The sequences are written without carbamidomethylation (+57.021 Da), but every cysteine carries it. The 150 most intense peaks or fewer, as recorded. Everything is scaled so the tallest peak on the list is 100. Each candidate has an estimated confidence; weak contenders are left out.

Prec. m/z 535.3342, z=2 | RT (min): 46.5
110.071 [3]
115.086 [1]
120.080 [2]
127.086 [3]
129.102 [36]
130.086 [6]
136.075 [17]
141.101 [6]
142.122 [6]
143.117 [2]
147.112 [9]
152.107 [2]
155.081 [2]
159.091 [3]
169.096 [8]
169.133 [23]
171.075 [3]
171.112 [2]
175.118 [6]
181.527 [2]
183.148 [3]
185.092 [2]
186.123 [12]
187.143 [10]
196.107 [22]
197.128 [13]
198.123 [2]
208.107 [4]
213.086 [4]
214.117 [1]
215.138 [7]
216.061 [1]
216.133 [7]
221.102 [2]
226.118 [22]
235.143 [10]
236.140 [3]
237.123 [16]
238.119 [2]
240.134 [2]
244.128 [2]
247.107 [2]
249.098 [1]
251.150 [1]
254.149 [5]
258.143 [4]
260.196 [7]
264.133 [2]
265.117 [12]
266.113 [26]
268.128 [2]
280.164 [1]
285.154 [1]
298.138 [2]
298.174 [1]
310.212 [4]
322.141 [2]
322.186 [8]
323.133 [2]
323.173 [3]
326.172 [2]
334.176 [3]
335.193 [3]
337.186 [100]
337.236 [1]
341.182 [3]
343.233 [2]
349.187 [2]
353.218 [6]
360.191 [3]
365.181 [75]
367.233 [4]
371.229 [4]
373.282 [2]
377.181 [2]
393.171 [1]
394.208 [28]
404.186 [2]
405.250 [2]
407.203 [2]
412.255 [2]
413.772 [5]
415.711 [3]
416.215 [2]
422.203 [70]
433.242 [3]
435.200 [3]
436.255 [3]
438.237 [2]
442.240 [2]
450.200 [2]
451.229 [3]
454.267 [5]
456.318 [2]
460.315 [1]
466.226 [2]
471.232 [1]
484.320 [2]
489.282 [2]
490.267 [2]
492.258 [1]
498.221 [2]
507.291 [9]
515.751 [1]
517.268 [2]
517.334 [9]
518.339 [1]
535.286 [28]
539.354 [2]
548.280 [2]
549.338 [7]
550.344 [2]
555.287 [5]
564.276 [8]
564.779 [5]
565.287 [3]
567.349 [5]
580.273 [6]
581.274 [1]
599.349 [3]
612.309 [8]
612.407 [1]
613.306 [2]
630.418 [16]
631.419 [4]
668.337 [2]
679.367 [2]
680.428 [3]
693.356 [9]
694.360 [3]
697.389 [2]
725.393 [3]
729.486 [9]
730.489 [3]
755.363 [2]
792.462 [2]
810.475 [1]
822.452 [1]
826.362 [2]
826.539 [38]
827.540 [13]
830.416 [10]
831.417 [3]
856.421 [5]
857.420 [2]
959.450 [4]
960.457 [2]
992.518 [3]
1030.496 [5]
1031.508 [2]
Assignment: [Formyl]-SKPVLGSIIK - 0.55 / S[Formyl]KPVLGSIIK - 0.35 / another sequence or form - 0.10
Localization is not certain.
Protein match: Phenylalanine-4-hydroxylase (Pah, P16331) | Observed mass: 1068.654 Da
Peak labels (first sequence): 129.102 is y1-H2O, 130.086 is y1-NH3, 147.112 is y1, 216.133 is a2, 226.118 is b2-H2O, 244.128 is b2, 260.196 is y2, 323.173 is b3-H2O, 341.182 is b3, 373.282 is y3, 413.772 is y8^2, 460.315 is y4, 517.334 is y5, 518.339 is y5 isotope, 612.407 is y6-H2O, 630.418 is y6, 631.419 is y6 isotope, 697.389 is b7, 729.486 is y7, 730.489 is y7 isotope, 792.462 is b8-H2O, 810.475 is b8, 826.539 is y8, 827.540 is y8 isotope

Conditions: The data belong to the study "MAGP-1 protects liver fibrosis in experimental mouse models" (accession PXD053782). Sample origin: Mus musculus. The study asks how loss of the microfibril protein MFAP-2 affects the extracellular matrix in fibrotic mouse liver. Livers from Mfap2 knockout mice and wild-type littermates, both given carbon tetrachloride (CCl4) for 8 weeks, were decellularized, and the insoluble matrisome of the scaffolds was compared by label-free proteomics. The sample: material: liver extracellular matrix scaffold; genotype: wild type (Mfap2+/+ littermate); treatment: carbon tetrachloride (CCl4) injection; time: 8 weeks of CCl4; extract: decellularized insoluble matrix, in-solution digest. Enzymatic digestion was performed using trypsin. Instrument: LTQ Orbitrap Elite, HCD.